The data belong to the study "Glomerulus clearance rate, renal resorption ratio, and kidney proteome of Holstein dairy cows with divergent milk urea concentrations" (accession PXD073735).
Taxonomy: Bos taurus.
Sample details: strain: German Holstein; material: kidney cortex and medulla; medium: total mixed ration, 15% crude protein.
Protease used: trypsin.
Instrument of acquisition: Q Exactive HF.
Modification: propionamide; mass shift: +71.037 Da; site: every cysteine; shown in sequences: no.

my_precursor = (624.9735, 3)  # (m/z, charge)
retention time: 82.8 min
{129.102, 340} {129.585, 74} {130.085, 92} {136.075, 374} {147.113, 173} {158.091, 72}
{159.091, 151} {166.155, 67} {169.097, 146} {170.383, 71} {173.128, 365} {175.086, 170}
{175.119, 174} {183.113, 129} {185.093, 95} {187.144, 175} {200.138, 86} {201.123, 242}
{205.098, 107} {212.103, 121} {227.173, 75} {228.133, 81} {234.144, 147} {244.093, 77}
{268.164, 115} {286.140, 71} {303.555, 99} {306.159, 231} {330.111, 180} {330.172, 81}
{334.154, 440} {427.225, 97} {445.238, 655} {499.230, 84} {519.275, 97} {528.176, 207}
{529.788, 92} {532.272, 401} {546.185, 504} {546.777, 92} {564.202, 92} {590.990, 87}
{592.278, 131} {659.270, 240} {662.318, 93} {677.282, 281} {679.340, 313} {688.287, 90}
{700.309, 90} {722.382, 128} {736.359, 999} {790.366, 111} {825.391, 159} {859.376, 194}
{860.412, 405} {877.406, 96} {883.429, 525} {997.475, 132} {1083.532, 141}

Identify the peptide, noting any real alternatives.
{"EAM[Oxidation]TDIISLFGFSPNSK": "99%"}

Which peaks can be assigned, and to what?
129.102 → y(1)-H2O
130.085 → y(1)-NH3
147.113 → y(1)
173.128 → int IS-CO
183.113 → int IS-H2O
185.093 → int SP
201.123 → int IS
205.098 → int FG
212.103 → int PN
227.173 → int II
234.144 → y(2)
330.111 → b(3)-H2O
330.172 → y(3)-H2O
427.225 → y(4)-H2O
445.238 → y(4)
532.272 → y(5)
546.185 → b(5)-H2O
564.202 → b(5)
659.270 → b(6)-H2O
662.318 → y(6)-NH3
677.282 → b(6)
679.340 → y(6)
736.359 → y(7)
790.366 → b(7)
859.376 → b(8)-H2O
877.406 → b(8)
883.429 → y(8)
1083.532 → y(10)

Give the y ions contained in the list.
y1, y2, y4, y5, y6, y7, y8 and y10.